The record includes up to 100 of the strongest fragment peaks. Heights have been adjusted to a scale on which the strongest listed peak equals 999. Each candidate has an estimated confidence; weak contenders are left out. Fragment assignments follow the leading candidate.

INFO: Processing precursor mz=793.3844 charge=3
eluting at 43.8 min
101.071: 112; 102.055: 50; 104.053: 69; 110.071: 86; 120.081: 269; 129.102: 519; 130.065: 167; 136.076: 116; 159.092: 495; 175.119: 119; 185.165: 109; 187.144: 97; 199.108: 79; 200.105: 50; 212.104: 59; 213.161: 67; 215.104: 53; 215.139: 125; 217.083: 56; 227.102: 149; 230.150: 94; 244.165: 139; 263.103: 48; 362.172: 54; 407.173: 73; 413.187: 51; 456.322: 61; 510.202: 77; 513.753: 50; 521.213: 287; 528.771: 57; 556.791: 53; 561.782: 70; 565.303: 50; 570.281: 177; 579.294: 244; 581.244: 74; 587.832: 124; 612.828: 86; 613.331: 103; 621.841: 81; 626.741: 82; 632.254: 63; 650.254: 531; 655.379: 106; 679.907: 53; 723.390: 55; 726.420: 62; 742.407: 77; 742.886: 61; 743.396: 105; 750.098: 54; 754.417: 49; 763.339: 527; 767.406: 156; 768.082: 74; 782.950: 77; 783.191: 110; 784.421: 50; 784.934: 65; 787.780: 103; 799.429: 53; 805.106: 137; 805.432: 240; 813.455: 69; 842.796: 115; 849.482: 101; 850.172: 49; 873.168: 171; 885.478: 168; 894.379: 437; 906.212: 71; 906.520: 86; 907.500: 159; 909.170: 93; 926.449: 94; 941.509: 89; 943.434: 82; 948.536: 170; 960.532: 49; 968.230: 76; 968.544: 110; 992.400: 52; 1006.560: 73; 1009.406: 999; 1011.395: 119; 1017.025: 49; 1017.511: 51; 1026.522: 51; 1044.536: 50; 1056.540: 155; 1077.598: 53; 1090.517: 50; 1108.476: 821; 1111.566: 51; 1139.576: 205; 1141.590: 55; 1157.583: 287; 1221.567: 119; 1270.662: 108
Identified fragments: y1 +R 175.119, y3 +CE 407.173, y4 +N 521.213, y5 +E 650.254, y6 +L 763.339, y7 +M 894.379, y8 +D 1009.406, y9 +V 1108.476, y10 +I 1221.567, b2 +IT 215.139, b4 +KL 456.322, b7 +NGD 742.407, b8 +A 813.455, b9 +Q 941.509, b10 +D 1056.540, b10^2 528.771, b11 +T 1157.583, b11^2 579.294, b12 +I 1270.662, b14^2 +VD 742.886, y5-H2O 632.254, y8-NH3 992.400, b11-H2O 1139.576, b11-H2O^2 570.281, a2 187.144, int. IV-CO 185.165, int. AQ 200.105, int. IV 213.161, int. VD 215.104, int. DT 217.083, int. TK 230.150, immonium Q 101.071, immonium E 102.055, immonium M 104.053
Suggested sequence: ITKLNGDAQDTIVDMLENCER
ID confidence: 0.99
Modified residues: none; Molecular formula: C97H164N28O37S2; Monoisotopic mass: 2377.1254 Da; Precursor mass error: +2.5 ppm; Explained intensity: 49%; Bond coverage: 15 of 20

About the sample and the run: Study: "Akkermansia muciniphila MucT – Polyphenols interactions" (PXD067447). Biological source: Akkermansia muciniphila ATCC BAA-835. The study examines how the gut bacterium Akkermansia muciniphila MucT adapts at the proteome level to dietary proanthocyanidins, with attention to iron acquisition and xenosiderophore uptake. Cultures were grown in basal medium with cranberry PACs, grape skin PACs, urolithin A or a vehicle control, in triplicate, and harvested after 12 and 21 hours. Sample conditions: strain: MucT (ATCC BAA-835); material: cells; medium: basal medium; treatment: vehicle control; time: 21 h. The protease here was trypsin. How were the spectra acquired? On Orbitrap Exploris 480, using HCD.